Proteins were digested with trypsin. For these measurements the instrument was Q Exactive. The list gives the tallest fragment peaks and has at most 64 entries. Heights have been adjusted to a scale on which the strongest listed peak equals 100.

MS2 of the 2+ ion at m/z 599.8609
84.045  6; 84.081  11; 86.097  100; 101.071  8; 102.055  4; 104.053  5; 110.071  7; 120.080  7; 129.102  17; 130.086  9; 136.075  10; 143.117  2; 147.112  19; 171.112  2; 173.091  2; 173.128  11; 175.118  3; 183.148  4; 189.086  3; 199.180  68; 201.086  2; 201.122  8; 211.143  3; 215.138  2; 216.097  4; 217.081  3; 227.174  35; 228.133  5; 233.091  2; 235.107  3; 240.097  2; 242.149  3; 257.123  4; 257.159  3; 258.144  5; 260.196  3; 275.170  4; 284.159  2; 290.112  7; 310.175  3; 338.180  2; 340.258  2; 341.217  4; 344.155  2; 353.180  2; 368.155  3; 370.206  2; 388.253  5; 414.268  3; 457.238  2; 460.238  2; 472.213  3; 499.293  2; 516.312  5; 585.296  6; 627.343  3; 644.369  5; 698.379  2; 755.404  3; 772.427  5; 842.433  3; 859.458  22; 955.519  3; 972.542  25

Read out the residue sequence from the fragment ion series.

In neutral form, the 2+ precursor at m/z 599.8609 has a mass of 1197.707 Da.

y series from the C-terminal end, starting value H2O + H+ (19.018):
y1 147.112: +128.094 = K
y2 275.170: +128.058 = Q
y3 388.253: +113.083 = L/I
y4 516.312: +128.059 = Q
y5 644.369: +128.057 = Q
y6 772.427: +128.058 = Q
y7 859.458: +87.031 = S
y8 972.542: +113.084 = L/I
Mass difference, last y ion to MH+: 226.17 = a gap consistent with L/I + L/I

b ladder (N-terminus first), start = proton (1.007):
b2 227.174: +226.167 = a gap consistent with L/I + L/I
b3 340.258: +113.084 = L/I

What the steps support is [226.167]LSQQQLQK; they leave the rest open. I and L are not distinguished.

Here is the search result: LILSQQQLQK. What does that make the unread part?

The gap of 226.167 is LI, calculated 226.168.
The whole peptide comes to 1197.708 Da, against 1197.707 measured.

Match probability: 0.99
Assignments:
m/z 86.097: imm L/I
m/z 199.180: a2
m/z 227.174: b2
m/z 972.542: y8
m/z 859.458: y7
m/z 147.112: y1
m/z 129.102: y1-H2O
m/z 173.128: internal LS-CO
m/z 84.081: imm K-NH3
m/z 130.086: y1-NH3
m/z 101.071: imm Q
m/z 201.122: internal LS
m/z 84.045: imm Q-NH3
m/z 772.427: y6
m/z 388.253: y3
m/z 258.144: y2-NH3
m/z 516.312: y4
m/z 644.369: y5
m/z 275.170: y2
m/z 257.123: internal QQ
m/z 216.097: internal SQ
m/z 755.404: y6-NH3
m/z 627.343: y5-NH3
m/z 257.159: y2-H2O
m/z 842.433: y7-NH3
m/z 955.519: y8-NH3
m/z 472.213: internal SQQQ
m/z 242.149: internal QL
m/z 370.206: internal QQL
m/z 340.258: b3
m/z 457.238: internal LSQQ
m/z 344.155: internal SQQ